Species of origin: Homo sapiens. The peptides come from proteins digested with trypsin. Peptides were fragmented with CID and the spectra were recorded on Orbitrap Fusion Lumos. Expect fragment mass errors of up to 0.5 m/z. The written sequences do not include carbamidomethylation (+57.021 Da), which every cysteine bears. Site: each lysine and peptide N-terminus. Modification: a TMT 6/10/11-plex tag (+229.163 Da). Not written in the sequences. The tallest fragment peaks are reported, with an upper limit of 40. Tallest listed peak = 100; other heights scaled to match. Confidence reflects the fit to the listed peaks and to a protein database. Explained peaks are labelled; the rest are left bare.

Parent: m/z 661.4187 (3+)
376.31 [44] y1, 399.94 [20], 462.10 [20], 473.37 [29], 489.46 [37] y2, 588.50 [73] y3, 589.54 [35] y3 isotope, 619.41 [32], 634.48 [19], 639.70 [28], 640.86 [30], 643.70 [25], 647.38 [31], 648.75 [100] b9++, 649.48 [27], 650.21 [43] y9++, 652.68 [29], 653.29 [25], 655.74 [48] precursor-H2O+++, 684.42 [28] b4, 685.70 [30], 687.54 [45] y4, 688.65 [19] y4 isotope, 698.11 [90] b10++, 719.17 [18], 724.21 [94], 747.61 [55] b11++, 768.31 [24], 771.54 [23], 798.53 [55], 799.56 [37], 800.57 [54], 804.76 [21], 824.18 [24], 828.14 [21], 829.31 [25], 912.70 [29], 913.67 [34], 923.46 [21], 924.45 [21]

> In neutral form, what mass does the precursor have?
Multiplying (m/z − 1.00728) by 3 gives a neutral mass of 1981.234 Da.

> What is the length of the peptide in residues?
The peptide has 13 residues.

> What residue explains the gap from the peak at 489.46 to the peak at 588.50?
A difference of 99.04 is observed; it matches valine (V), residue mass 99.07.

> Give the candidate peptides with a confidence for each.
VIIEYPTLHVVLK
Confidence in the match: good